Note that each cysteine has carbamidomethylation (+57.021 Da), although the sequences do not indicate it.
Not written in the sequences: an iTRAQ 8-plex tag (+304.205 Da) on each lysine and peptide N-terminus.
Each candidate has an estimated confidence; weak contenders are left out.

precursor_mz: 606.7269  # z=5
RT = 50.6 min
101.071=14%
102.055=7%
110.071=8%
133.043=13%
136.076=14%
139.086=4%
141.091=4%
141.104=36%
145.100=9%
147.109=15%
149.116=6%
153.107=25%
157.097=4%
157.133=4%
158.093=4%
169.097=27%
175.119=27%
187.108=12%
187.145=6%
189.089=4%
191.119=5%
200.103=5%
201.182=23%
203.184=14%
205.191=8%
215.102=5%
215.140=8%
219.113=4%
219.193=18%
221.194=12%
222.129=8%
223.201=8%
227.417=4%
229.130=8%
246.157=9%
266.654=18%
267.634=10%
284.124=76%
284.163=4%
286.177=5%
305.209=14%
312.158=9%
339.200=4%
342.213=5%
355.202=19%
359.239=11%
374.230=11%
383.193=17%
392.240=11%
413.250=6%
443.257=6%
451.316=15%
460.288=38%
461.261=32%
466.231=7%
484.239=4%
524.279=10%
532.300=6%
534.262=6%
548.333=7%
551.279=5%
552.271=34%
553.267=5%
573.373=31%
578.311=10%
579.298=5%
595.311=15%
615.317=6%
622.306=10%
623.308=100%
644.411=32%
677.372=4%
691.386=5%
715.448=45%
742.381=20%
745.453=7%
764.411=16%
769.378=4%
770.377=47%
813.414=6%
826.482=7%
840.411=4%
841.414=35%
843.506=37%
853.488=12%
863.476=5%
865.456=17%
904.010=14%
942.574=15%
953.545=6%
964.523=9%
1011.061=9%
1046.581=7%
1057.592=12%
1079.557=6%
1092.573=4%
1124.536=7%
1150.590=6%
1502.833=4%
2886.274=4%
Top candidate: SCAFAPADVTSEKDVQAALTLAR
Certainty: secure
PTMs: only the fixed ones
Formula: C117[13C]14H217N35[15N]2O42S
Theoretical neutral mass: 3028.6113 Da
Error: -4.3 ppm
Explained intensity: 67%
Bonds covered: 21 of 22
Source protein: 3-hydroxyacyl-CoA dehydrogenase type-2 (HSD17B10, A0A452F0G2)
Protein positions: 57-79
Species: Capra hircus
Precursor neutral mass: 3028.598 Da
Residues the ladder does not order: S11-E12
Fragment assignments:
| m/z | ion |
|---|---|
| 101.071 | immonium Q |
| 102.055 | immonium E |
| 133.043 | immonium C(cam) |
| 141.104 | int AP-CO |
| 158.093 | y1-NH3 |
| 169.097 | int AP |
| 175.119 | y1 |
| 187.108 | int DV-CO |
| 187.145 | int LT-CO |
| 189.089 | int TS |
| 191.119 | int AF-CO |
| 200.103 | int QA |
| 215.102 | int DV |
| 215.140 | int LT |
| 219.113 | int AF |
| 229.130 | y2-NH3 |
| 246.157 | y2 |
| 284.124 | int PAD |
| 286.177 | int ALT |
| 342.213 | y3-NH3 |
| 359.239 | y3 |
| 383.193 | int PADV |
| 392.240 | b1 |
| 413.250 | y8-H2O++ |
| 443.257 | y4-NH3 |
| 460.288 | y4 |
| 484.239 | int PADVT |
| 524.279 | a2 |
| 534.262 | b2-H2O |
| 548.333 | int KD |
| 552.271 | b2 |
| 573.373 | y5 |
| 595.311 | a3 |
| 623.308 | b3 |
| 644.411 | y6 |
| 677.372 | int EKD |
| 715.448 | y7 |
| 742.381 | a4 |
| 745.453 | y11++ |
| 764.411 | int SEKD |
| 770.377 | b4 |
| 826.482 | y8-NH3 |
| 841.414 | b5 |
| 843.506 | y8 |
| 853.488 | y13++ |
| 904.010 | y14++ |
| 942.574 | y9 |
| 953.545 | y15++ |
| 1011.061 | y16++ |
| 1046.581 | y17++ |
| 1057.592 | y10 |
| 1124.536 | b8 |

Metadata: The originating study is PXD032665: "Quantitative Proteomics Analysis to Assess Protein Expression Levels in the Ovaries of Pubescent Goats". Sample from Capra hircus. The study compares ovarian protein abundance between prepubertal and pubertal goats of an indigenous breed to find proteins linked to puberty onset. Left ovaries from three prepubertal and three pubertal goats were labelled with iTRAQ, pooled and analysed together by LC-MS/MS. Sample details: strain: Anhui white goat; material: ovary; itraq mix: prepubertal and pubertal ovaries. The protease here was trypsin. For these measurements the instrument was Q Exactive HF.